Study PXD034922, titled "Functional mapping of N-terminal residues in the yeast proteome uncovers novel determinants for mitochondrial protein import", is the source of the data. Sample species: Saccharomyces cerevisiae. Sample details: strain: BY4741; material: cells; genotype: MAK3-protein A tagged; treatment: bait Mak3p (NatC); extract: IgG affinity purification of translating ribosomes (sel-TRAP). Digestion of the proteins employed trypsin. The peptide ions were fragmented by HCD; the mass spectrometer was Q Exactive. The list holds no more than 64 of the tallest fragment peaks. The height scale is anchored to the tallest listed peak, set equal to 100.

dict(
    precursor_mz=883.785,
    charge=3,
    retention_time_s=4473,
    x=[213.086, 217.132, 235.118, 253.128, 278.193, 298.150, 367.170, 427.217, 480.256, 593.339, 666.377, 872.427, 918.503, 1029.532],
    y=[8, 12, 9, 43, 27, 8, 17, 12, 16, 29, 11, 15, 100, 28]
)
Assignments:
internal PD	213.086
y2-H2O	235.118
y2	253.128
b2-NH3	298.150
y3	367.170
internal PTID	427.217
y4	480.256
y5	593.339
internal PDIIIN	666.377
b7	872.427
y8	918.503
y9-NH3	1029.532
Peptide: KWPTIDMPFSETGIQPDIIINPH
Match confidence: high, 90%
Modified residues: none; Share of listed intensity explained: 88%; Cleavages seen: 6 of 22; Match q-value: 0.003; Taxon: Saccharomyces cerevisiae; Observed mass: 2648.333 Da; Cleavage: one end was not made by the enzyme